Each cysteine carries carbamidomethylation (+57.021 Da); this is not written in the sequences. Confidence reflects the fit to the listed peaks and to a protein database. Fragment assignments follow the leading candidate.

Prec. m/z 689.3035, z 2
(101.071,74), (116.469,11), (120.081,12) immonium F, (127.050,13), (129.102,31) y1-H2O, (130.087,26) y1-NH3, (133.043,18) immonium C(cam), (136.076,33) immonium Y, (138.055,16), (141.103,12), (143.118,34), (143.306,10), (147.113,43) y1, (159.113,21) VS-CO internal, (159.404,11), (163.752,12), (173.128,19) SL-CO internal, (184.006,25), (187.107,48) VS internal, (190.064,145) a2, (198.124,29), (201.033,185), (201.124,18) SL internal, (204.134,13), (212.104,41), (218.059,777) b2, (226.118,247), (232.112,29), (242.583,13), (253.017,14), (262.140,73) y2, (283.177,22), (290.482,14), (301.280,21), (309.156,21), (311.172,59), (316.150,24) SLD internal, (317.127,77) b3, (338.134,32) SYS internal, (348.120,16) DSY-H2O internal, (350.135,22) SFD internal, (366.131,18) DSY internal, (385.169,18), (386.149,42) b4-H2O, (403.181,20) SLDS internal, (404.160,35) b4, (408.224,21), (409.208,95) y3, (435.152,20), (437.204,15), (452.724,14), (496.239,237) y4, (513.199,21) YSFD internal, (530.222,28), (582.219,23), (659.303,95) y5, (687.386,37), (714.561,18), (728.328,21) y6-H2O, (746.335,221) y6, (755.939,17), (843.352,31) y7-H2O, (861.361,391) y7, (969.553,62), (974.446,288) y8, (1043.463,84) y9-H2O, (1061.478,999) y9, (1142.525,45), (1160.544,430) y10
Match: GCVSLDSYSFDK - high, 99%
PTMs: only the fixed ones; Chemical formula: C59H88N14O22S; Calculated mass: 1376.5918 Da; Explained intensity: 78%; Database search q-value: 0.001; Protein match: Endoplasmic reticulum resident protein 29 (724341, A0A7M7LSQ8); Protein positions: 21-32; Species: Apis mellifera

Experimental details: Sample origin: Apis mellifera. Proteo-transcriptomic and comparative genomic study of the origin of bee venom genes across hymenopteran genomes. This dataset holds a single shotgun proteomics run of crude honeybee venom used to validate transcriptome-predicted venom proteins. Digestion was done with trypsin. The mass spectrometer used for acquisition was Q Exactive HF-X.